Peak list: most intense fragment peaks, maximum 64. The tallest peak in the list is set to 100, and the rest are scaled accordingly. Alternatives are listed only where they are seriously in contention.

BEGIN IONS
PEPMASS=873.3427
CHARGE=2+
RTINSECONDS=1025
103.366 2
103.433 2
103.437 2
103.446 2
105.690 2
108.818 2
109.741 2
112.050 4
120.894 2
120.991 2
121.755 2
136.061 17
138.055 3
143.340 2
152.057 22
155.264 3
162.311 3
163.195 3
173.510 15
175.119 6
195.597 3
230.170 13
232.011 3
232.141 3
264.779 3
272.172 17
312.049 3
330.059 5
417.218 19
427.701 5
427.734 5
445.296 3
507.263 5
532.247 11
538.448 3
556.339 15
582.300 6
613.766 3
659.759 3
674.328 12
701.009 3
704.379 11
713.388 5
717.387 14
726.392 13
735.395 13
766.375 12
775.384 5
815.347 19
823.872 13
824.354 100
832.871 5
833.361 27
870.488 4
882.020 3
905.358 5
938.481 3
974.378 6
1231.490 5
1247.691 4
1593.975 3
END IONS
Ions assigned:
  175.119 y1
  232.141 y2
  417.218 y4
  532.247 y5
  905.358 y8
  674.328 b5
  974.378 y9-98
  1231.490 b10-98
  824.354 p-98^2
  230.170 tag ion
Sequence: [TMT6plex]-AGNSDS[Phospho]EEDDANGR - fairly confident, 90%
Modified residues: a TMT 6/10/11-plex tag on the N-terminus and phosphorylation on S6 | Mass error: -1.8 ppm | Cleavages seen: 6 of 13 | Observed mass: 1744.671 Da

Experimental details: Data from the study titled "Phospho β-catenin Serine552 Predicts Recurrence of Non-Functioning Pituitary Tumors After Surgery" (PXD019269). Source organism: Homo sapiens. Recorded for this sample: material: pituitary tumour tissue; clinical group: non-functioning pituitary tumour; extract: TiO2 phosphopeptide enrichment; tmt channels: non-invasive/non-recurrent (126), invasive (127, 129), recurrent (130); fraction: bRPLC fraction 7. Digested with trypsin. Note that the data were acquired on LTQ Orbitrap with HCD fragmentation.